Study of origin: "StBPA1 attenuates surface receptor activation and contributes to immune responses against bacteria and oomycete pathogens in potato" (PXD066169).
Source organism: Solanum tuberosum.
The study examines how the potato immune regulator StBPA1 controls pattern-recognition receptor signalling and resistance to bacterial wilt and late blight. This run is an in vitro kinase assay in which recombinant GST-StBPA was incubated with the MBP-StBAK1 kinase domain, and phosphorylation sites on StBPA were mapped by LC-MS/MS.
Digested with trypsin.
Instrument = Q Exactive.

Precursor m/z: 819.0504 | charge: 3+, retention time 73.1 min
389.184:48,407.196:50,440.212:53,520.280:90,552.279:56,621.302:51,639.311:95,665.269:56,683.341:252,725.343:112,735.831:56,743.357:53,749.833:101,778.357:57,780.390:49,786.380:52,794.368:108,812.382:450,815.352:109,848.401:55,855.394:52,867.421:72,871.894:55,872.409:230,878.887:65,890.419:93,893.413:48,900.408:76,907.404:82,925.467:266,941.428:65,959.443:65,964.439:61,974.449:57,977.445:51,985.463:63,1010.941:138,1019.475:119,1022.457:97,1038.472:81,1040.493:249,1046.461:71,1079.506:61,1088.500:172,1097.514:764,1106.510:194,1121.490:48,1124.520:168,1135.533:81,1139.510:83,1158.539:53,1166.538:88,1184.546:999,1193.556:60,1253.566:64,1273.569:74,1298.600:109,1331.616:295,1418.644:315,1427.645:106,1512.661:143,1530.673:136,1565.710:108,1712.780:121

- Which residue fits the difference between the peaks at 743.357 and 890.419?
  The gap comes to 147.062. The residue that fits is phenylalanine (F), residue mass 147.068.

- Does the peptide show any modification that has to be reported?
  The answer is no.

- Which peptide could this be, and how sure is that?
  EQDIKEFFSFSGDIEYLEMK
Chance of being right: 0.99

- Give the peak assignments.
  407.20 is y3 | 520.28 is y4 | 683.34 is y5 | 812.38 is y6 | 925.47 is y7 | 1040.49 is y8 | 1097.51 is y9 | 1184.55 is y10 | 1331.62 is y11 | 1418.64 is y12 | 1565.71 is y13 | 1712.78 is y14 | 985.46 is y16(2+) | 743.36 is b6 | 890.42 is b7 | 1124.52 is b9 | 1530.67 is b13 | 389.18 is y3-18 | 794.37 is y6-18 | 1079.51 is y9-18 | 1166.54 is y10-18 | 725.34 is b6-18 | 872.41 is b7-18 | 1019.48 is b8-18 | 1106.51 is b9-18 | 1512.66 is b13-18 | 552.28 is internal KEFF